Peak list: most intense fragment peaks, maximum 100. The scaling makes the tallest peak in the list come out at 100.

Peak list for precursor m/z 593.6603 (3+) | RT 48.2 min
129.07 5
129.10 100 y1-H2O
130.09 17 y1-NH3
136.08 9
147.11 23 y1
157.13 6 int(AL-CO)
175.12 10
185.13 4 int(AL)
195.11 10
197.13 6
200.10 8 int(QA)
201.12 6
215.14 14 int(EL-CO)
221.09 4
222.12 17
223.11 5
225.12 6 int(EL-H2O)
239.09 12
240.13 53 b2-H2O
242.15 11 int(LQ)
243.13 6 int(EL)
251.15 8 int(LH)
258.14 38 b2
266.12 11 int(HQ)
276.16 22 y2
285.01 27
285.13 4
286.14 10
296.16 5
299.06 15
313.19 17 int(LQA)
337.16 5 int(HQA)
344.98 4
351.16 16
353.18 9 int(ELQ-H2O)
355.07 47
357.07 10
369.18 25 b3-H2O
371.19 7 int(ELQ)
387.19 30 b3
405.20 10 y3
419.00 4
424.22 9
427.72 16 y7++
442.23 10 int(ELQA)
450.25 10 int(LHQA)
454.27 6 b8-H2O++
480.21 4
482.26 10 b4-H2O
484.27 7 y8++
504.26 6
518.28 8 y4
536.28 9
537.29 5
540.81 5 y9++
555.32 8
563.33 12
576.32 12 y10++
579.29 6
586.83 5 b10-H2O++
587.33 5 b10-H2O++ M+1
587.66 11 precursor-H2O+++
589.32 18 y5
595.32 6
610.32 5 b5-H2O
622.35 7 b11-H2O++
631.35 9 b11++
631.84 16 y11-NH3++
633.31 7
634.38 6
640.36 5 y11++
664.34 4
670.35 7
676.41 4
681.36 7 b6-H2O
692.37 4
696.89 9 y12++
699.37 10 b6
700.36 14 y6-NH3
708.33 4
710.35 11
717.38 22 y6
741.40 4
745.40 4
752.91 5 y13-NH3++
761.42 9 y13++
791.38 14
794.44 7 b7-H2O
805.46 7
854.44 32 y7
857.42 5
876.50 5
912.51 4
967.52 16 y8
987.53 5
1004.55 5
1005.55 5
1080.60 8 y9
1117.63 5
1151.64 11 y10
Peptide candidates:
1. EKELQALLHQAIEEK, probability 0.99
Modified residues: none
Chemical formula: C78H131N21O26
Mass error: +0.9 ppm
Intensity explained: 65%
Cleavages seen: 13 of 14
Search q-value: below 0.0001
Protein: mitogen-activated protein kinase kinase kinase (MAP3K5, A0A8C0M897)
Organism: Canis lupus

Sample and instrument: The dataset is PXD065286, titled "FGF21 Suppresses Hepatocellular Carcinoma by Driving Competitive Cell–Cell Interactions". The sample is from Canis lupus familiaris. MDCK cells with Tet-induced Scrib shRNA, biotin-switch assay, S-nitrosylated cysteines labelled with iodoTMT, anti-FLAG immunoprecipitation of ASK1, tryptic digestion, LC-MS/MS on Q Exactive. The sample: strain: MDCK; material: cells; genotype: FLAG-tagged ASK1 stable expression with tetracycline-inducible Scrib shRNA; extract: biotin switch, anti-FLAG immunoprecipitation of ASK1, trypsin digest. Proteolytic enzyme: trypsin. Spectrometer: Q Exactive.